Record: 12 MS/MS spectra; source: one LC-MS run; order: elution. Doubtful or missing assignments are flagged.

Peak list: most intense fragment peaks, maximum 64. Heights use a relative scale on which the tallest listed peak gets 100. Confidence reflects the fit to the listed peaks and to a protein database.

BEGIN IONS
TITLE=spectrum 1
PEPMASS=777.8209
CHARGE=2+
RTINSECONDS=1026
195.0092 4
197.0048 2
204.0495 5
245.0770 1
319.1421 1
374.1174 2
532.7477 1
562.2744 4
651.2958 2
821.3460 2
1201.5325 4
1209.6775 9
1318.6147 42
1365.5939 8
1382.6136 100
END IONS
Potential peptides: no confident match

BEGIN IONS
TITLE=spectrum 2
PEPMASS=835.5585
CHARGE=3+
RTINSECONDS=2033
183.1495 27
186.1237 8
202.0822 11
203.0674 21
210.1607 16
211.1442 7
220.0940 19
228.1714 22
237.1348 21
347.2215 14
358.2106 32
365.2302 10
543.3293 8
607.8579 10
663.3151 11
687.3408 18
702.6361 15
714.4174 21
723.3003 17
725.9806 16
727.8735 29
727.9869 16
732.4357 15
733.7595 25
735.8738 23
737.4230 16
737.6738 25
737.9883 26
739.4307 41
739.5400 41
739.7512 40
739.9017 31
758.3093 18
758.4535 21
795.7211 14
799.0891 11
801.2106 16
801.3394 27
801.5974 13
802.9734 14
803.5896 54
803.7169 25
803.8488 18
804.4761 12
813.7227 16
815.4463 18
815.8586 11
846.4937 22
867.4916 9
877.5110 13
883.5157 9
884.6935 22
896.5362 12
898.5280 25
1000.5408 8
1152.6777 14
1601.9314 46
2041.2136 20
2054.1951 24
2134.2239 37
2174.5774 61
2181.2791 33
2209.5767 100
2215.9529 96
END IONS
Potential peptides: none found

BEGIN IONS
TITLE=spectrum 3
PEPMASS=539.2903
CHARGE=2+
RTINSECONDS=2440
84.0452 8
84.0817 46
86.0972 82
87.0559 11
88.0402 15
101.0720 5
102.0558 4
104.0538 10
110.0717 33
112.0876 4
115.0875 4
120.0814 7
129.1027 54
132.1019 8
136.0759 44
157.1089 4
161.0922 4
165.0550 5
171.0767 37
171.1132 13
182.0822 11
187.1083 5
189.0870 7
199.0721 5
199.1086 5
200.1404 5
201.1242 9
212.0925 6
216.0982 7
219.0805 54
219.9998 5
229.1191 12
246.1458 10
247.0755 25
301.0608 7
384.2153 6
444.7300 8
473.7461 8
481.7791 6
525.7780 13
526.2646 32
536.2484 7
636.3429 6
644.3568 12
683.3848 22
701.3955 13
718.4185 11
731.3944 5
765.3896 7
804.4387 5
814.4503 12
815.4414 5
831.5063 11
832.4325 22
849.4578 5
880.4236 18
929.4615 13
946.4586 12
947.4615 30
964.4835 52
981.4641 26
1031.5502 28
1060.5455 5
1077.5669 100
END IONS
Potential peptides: {"DMIRKSTNL": "low, 60%", "DMLRKSTNL": "low, 40%"}
The I/L forms fit the peaks equally well.
Fragment matches, assuming the first:
mz,ion
132.1019,y1
246.1458,y2
718.4185,y6
831.5063,y7
481.7791,y8²⁺
247.0755,b2
644.3568,b5
731.3944,b6
832.4325,b7
473.7461,b8²⁺
229.1191,y2-NH3
701.3955,y6-NH3
929.4615,b8-NH3
88.0402,a1
219.0805,a2
804.4387,a7
84.0817,immonium K-NH3
86.0972,immonium L/I
87.0559,immonium N
104.0538,immonium M
112.0876,immonium R-NH3

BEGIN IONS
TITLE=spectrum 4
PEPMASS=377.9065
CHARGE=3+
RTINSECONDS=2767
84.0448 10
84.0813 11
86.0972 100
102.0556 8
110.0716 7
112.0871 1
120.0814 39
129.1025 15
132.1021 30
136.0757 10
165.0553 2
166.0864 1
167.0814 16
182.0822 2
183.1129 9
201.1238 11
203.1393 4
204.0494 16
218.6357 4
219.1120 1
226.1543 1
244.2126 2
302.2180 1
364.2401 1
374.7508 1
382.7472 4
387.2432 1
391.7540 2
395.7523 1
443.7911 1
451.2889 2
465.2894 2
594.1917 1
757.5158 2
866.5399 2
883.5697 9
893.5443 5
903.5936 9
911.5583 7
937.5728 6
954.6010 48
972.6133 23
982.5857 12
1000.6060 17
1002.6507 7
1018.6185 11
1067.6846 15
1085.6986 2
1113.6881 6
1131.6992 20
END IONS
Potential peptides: {"EVLRRKFAL": "fairly high, 95%"}
Theoretical neutral mass: 1130.6924 Da
Precursor mass error: +4.6 ppm
Intensity explained: 60%
Fragment matches:
mz,ion
132.1021,y1
203.1393,y2
395.7523,y6²⁺
903.5936,y7
1002.6507,y8
391.7540,b6²⁺
465.2894,b7²⁺
1000.6060,b8
387.2432,y6-NH3²⁺
382.7472,b6-H2O²⁺
911.5583,b7-H2O
102.0556,a1
201.1238,a2
972.6133,a8
1131.6992,p
219.1120,internal-FA
84.0448,immonium E-H2O
84.0813,immonium K-NH3
86.0972,immonium L/I
112.0871,immonium R-NH3
120.0814,immonium F

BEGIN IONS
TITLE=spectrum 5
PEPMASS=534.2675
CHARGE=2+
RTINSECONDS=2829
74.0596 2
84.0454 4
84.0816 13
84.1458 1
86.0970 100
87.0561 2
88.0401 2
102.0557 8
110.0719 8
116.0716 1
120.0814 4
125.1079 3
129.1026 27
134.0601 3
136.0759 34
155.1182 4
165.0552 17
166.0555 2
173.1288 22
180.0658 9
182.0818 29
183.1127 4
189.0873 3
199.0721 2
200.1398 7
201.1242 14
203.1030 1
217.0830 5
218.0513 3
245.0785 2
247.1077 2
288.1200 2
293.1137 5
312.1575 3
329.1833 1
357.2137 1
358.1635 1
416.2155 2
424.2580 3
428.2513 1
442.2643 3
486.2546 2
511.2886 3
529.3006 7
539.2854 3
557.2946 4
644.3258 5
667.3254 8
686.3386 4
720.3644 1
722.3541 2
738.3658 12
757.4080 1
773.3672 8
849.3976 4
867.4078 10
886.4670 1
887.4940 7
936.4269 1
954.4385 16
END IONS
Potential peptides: {"LSEAKLDEY": "high, 99%"}
Theoretical neutral mass: 1066.5183 Da
Precursor mass error: +2.1 ppm
Intensity explained: 73%
Fragment matches:
mz,ion
182.0818,y1
667.3254,y5
738.3658,y6
867.4078,y7
954.4385,y8
201.1242,b2
529.3006,b5
757.4080,b7
886.4670,b8
293.1137,y2-H2O
720.3644,y6-H2O
849.3976,y7-H2O
936.4269,y8-H2O
183.1127,b2-H2O
312.1575,b3-H2O
511.2886,b5-H2O
173.1288,a2
189.0873,internal-SE-CO
199.0721,internal-SE-H2O
200.1398,internal-AK
217.0830,internal-SE
245.0785,internal-DE
288.1200,internal-SEA
329.1833,internal-EAK
357.2137,internal-KLD
358.1635,internal-LDE
416.2155,internal-SEAK
428.2513,internal-AKLD
442.2643,internal-EAKL
486.2546,internal-KLDE
84.0454,immonium E-H2O
84.0816,immonium K-NH3
86.0970,immonium L/I
88.0401,immonium D
102.0557,immonium E
136.0759,immonium Y

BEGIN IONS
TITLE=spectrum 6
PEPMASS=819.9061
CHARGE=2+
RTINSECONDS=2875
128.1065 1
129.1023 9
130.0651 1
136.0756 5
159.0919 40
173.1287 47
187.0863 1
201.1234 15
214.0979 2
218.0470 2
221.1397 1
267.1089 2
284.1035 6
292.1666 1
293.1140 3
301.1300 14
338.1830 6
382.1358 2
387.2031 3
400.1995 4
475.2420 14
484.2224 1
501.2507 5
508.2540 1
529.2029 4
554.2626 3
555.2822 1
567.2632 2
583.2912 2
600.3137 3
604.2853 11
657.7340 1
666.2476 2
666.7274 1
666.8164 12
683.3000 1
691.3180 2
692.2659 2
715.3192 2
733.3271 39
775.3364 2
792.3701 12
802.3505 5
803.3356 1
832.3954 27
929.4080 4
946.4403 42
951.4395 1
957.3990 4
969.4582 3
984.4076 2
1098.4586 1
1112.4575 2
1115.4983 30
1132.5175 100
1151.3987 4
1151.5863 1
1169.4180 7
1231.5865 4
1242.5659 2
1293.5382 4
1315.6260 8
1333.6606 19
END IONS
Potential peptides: unidentified

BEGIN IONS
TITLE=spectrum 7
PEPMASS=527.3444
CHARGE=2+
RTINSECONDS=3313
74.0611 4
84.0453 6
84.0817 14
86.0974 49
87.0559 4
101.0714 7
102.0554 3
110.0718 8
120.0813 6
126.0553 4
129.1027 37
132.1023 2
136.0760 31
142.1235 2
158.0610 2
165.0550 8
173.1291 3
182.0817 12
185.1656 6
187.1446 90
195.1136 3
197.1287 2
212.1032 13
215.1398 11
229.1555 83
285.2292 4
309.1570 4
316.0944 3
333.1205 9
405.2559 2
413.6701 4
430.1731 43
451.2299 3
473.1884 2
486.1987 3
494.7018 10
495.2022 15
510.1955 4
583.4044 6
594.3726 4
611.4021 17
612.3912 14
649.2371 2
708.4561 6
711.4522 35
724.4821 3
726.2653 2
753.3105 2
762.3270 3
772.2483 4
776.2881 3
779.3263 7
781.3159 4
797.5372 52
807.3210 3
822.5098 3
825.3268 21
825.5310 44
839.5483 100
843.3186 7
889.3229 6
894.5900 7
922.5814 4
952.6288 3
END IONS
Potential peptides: no reliable match

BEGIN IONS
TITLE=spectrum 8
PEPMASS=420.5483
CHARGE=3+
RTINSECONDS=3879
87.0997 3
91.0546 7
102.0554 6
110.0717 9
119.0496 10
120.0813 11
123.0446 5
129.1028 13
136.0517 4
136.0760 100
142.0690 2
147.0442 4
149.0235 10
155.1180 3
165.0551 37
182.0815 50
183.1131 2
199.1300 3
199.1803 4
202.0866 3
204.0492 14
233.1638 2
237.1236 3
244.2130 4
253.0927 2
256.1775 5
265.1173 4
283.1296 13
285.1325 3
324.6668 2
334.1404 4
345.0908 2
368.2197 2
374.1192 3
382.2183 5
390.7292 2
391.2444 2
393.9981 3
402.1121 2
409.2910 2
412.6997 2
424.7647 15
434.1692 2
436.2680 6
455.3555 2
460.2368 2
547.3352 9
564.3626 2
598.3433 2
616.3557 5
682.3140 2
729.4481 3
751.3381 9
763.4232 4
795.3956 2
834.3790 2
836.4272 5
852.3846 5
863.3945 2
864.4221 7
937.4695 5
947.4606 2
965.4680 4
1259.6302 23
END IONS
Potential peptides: unknown

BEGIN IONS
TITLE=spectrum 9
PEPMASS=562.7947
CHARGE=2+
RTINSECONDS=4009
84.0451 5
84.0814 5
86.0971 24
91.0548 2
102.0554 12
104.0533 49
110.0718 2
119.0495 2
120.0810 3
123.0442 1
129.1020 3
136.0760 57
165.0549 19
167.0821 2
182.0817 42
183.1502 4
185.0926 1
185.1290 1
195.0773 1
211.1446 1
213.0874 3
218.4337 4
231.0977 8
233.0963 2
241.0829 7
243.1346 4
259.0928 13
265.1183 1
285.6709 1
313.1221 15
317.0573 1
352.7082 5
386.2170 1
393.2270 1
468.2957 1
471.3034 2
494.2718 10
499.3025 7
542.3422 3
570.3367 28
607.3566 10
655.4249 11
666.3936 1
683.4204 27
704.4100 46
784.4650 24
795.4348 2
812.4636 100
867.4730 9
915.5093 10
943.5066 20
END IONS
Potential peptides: {"RTQLALEMY": "fairly high, 95%"}
Theoretical neutral mass: 1123.5696 Da
Precursor mass error: +4.7 ppm
Intensity explained: 73%
Fragment matches:
mz,ion
182.0817,y1
313.1221,y2
386.2170,b3
499.3025,b4
570.3367,b5
285.6709,b5²⁺
683.4204,b6
812.4636,b7
943.5066,b8
666.3936,b6-NH3
795.4348,b7-NH3
471.3034,a4
542.3422,a5
655.4249,a6
784.4650,a7
915.5093,a8
185.1290,internal-LA
243.1346,internal-LE
84.0451,immonium E-H2O
86.0971,immonium L/I
102.0554,immonium E
104.0533,immonium M
136.0760,immonium Y

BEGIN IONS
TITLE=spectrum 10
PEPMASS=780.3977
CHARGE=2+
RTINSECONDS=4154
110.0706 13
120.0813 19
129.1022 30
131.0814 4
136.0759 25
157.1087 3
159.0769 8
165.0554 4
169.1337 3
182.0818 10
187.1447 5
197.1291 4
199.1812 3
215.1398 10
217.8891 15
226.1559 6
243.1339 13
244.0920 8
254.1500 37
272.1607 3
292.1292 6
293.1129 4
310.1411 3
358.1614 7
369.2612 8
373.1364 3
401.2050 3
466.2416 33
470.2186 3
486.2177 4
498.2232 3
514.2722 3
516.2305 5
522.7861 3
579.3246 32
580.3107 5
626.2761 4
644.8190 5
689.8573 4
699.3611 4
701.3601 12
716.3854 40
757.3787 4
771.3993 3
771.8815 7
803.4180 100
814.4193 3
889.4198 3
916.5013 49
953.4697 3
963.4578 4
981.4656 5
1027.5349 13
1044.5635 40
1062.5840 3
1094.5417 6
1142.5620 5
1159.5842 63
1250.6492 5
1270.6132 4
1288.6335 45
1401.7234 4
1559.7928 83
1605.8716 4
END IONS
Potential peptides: unidentified

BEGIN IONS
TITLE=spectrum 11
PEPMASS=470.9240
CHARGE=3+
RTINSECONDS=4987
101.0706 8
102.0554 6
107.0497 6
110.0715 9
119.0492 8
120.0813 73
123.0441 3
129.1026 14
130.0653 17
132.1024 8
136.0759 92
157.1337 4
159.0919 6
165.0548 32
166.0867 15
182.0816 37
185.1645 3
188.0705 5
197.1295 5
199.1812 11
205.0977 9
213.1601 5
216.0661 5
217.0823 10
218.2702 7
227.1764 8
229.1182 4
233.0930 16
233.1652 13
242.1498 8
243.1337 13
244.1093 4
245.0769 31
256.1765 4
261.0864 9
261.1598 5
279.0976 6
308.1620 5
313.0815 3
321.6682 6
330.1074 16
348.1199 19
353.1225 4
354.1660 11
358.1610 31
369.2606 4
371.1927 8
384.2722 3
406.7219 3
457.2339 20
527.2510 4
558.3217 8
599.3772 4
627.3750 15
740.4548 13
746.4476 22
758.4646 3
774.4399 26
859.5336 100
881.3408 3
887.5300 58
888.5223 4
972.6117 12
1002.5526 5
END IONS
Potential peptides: {"RVKGWFLLDNY": "high, 98%"}
Theoretical neutral mass: 1409.7456 Da
Precursor mass error: +3.3 ppm
Intensity explained: 49%
Fragment matches:
mz,ion
182.0816,y1
256.1765,b2
384.2722,b3
627.3750,b5
774.4399,b6
887.5300,b7
558.3217,b9²⁺
279.0976,y2-NH3
599.3772,a5
746.4476,a6
859.5336,a7
120.0813,immonium F
136.0759,immonium Y
159.0919,immonium W

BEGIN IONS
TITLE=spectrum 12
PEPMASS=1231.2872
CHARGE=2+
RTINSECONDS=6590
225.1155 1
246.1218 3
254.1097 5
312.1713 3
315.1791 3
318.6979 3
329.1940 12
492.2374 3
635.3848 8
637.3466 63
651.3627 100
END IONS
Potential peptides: none found

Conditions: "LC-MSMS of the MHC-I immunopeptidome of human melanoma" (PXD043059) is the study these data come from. The origin of the sample is Homo sapiens. The sample: extract: MHC class I immunoprecipitated peptides. The spectra come from peptides that were not subjected to protease digestion. Which instrument? orbitrap.